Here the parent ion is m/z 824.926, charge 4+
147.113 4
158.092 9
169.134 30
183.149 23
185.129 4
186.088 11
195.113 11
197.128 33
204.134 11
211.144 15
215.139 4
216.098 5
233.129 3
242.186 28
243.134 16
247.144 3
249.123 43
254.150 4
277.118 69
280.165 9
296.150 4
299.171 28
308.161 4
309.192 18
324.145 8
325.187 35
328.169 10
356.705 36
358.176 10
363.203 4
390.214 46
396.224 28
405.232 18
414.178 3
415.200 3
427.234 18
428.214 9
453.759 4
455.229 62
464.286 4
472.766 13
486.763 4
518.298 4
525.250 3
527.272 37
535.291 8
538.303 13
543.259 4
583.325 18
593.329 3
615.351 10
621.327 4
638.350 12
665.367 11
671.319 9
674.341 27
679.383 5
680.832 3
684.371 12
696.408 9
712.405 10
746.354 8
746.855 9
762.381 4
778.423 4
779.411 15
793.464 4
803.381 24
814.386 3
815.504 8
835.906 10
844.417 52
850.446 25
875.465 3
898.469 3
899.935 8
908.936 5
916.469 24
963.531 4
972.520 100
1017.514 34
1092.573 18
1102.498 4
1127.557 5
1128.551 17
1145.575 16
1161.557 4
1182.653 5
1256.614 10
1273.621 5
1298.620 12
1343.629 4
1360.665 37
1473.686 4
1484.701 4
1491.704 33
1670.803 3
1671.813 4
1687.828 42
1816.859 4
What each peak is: 147.113 (y1+ +K); 204.134 (y2+ +G); 390.214 (y3+ +W); 527.272 (y4+ +H); 674.341 (y5+ +F); 803.381 (y6+ +E); 916.469 (y7+ +L); 1017.514 (y8+ +T); 1145.575 (y9+ +Q); 1273.621 (y10+ +Q); 1360.665 (y11+ +S); 680.832 (y11++); 1491.704 (y12+ +M); 746.354 (y12++); 1687.828 (y14+ +PV); 844.417 (y14++); 1816.859 (y15+ +E); 908.936 (y15++); 277.118 (b2+ +FE); 518.298 (b4+ +LK); 615.351 (b5+ +P); 712.405 (b6+ +P); 356.705 (b6++); 405.232 (b7++ +P); 972.520 (b8+ +Y); 486.763 (b8++); 535.291 (b9++ +P); 1182.653 (b10+ +L); 684.371 (b12++ +NA); 1127.557 (y9-H2O+); 1128.551 (y9-NH3+); 1256.614 (y10-NH3+); 1343.629 (y11-NH3+); 1473.686 (y12-H2O+); 1670.803 (y14-NH3+); 835.906 (y14-NH3++); 899.935 (y15-H2O++); 299.171 (b5-H2O++); 396.224 (b7-H2O++); 583.325 (b10-NH3++); 249.123 (a2+); 158.092 (NA-CO internal); 169.134 (PV-CO internal); 183.149 (PL-CO internal); 185.129 (AL internal); 186.088 (NA internal); 195.113 (PP internal); 197.128 (PV internal); 211.144 (PL internal); 215.139 (TL internal); 216.098 (SQ internal); 242.186 (LK internal); 243.134 (EL internal); 296.150 (HW-CO internal); 324.145 (HW internal); 325.187 (PLN internal); 328.169 (PVM internal); 358.176 (PPY internal); 414.178 (EFH internal); 415.200 (PVMS internal); 428.214 (NALE internal); 455.229 (PPPY internal); 543.259 (PVMSQ internal); 638.350 (PLNALE internal); 665.367 (PPPYPL internal); 671.319 (PVMSQQ internal); 746.855 (y12++ isotope); 1671.813 (y14-NH3+ isotope)
Rank 1: FELKPPPYPLNALEPVMSQQTLEFHWGK (0.99)
PTMs: none
Elemental formula: C156H230N36O41S
Intensity explained: 84%
Bonds covered: 23 of 27
Protein's organism: Cajanus cajan
Neutral mass: 3295.675 Da
Order not shown by the fragments: F1-E2, L3-K4, N11-A12, P15-V16

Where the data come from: Sample origin: Cajanus cajan. Sample conditions: material: leaf. Cleaved with trypsin. For these measurements the instrument was Q Exactive HF.